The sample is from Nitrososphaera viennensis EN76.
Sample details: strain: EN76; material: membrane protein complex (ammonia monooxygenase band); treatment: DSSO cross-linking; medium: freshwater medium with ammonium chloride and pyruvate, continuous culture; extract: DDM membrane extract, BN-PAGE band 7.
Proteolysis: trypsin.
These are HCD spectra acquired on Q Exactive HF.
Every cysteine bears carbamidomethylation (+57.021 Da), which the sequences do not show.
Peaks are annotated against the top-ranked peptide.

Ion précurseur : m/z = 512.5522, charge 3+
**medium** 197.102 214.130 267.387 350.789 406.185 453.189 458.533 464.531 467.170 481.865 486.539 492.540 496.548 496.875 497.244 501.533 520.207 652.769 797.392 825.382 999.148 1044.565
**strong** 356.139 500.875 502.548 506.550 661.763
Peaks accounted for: -
Best match: unassigned